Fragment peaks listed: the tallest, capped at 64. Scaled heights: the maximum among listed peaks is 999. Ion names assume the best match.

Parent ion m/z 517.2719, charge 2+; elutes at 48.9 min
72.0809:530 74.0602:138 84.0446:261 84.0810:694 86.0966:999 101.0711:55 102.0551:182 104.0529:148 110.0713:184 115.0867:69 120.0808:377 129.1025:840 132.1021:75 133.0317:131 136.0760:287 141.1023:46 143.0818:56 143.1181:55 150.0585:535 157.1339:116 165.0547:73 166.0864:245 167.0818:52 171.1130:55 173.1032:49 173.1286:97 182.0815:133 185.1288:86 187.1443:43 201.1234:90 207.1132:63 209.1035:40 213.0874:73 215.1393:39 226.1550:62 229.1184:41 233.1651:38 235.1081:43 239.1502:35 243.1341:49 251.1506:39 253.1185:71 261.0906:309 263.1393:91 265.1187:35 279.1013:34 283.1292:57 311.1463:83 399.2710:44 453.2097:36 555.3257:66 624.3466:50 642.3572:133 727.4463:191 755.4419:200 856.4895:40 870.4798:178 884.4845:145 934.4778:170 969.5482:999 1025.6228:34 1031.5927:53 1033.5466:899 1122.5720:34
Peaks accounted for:
immonium V: 72.0809
immonium E-H2O: 84.0446
immonium L/I: 86.0966
immonium E: 102.0551
immonium M: 104.0529
a2: 143.1181
y1: 150.0585
b2: 171.1130
y2-H2O: 261.0906
y2: 279.1013
b5: 555.3257
b6-H2O: 624.3466
b6: 642.3572
a7: 727.4463
b7: 755.4419
a8: 856.4895
b8: 884.4845
Leading candidate: VARVESLEM
Confidence: very high
Close rivals: none found
Monoisotopic mass: 1032.5274 Da; Error: +1.8 ppm; Matched intensity: 35%; Bond coverage: 5 of 8; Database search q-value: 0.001; Order taken from the database: V1-A2, R3-E5

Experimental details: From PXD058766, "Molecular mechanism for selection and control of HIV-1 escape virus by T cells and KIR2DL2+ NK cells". The study covers Homo sapiens and Human immunodeficiency virus 1. Conditions of this sample: strain: CD4.221-C*12:02; material: B lymphoblastoid cells; treatment: HIV-1 NL4-3 PolV472A infection; genotype: virus Pol V472A mutant; time: 3 days post infection; extract: HLA class I peptides (W6/32 immunoprecipitation); fraction: even fraction pool. The peptides were analyzed without enzymatic digestion. The instrument used was Q Exactive HF.